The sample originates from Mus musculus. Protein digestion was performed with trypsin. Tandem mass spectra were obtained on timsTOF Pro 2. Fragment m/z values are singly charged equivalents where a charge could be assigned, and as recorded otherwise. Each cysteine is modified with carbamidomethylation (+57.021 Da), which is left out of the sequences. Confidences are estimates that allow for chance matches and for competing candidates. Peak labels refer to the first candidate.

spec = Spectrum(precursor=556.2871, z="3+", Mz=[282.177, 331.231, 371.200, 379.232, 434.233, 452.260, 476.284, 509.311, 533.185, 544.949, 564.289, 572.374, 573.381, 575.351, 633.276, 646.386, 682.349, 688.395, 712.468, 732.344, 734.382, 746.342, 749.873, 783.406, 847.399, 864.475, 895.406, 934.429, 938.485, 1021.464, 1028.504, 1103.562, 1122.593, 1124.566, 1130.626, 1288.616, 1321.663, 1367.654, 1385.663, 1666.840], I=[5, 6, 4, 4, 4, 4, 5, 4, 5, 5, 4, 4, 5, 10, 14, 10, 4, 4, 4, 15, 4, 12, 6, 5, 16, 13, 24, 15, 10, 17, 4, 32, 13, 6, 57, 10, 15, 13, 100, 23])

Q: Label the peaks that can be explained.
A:
371.200 y3
746.342 y6
847.399 y7
934.429 y8
1021.464 y9
1288.616 y12
1385.663 y13
749.873 y14^2
282.177 b3
379.232 b4
476.284 b5
575.351 b6
646.386 b7
682.349 y6-CH4SO
1321.663 y13-CH4SO
1367.654 y13-H2O
1666.840 precursor

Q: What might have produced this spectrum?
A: PAIPPVASSTDM(ox)LHSK (confidence 0.98)

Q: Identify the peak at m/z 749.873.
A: m/z 749.873 is labelled y14^2, which refers to the last 14 residues (IPPVASSTDMLHSK), charge 2+.

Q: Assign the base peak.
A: The ion observed at m/z 1385.663 is y13. It represents the last 13 residues (PPVASSTDMLHSK), charge 1+.

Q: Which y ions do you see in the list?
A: y3, y6, y7, y8, y9, y12, y13 and y14.

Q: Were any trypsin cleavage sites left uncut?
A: No, none.